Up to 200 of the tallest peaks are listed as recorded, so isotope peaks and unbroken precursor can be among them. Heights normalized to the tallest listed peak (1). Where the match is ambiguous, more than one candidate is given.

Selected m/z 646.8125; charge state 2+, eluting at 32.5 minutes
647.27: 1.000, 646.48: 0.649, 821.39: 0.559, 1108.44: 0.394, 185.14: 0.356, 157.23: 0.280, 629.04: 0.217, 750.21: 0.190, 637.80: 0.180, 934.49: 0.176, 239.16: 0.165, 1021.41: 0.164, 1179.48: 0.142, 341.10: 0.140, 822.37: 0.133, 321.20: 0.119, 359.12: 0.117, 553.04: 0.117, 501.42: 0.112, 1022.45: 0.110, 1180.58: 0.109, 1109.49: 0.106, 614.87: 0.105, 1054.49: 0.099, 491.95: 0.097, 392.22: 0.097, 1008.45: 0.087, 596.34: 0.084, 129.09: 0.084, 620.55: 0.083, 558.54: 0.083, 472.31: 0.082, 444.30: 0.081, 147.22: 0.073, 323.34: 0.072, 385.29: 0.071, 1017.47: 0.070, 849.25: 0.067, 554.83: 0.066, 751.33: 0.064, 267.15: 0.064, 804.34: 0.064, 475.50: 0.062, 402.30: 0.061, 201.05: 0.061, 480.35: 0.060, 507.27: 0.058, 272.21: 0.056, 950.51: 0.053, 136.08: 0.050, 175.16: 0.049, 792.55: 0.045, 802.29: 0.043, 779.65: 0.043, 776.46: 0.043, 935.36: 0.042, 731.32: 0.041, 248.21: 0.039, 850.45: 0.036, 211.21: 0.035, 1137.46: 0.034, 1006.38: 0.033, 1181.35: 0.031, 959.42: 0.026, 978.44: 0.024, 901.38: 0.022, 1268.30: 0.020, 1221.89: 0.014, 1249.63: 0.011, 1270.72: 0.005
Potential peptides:
1. IASSIAENDNMK: firm
Elemental formula: C52H89N15O21S; Calculated mass: 1291.6078 Da; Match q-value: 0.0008; Precursor neutral mass: 1291.610 Da
Matched peaks: y3 392.22, y4 507.27, y6 750.21, y7 821.39, y8 934.49, y9 1021.41, y10 1108.44, y10^2 554.83, y11 1179.48, b2 185.14, b3 272.21, b4 359.12, b5 472.31, b9 901.38, y1-H2O 129.09, y7-H2O^2 402.30, b4-H2O 341.10, a2 157.23, a5 444.30, precursor-H2O^2 637.80, y6+i 751.33, y7+i 822.37, y8+i 935.36, y9+i 1022.45, y10+i 1109.49, y11+i 1180.58

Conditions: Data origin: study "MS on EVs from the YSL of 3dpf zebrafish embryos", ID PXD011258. Derived from Danio rerio. Conditions of this sample: material: extracellular vesicles. Digestion: trypsin. The instrument in this experiment was LTQ Orbitrap; ions were fragmented by HCD. Fragment masses are of low resolution, good to about 0.5 m/z.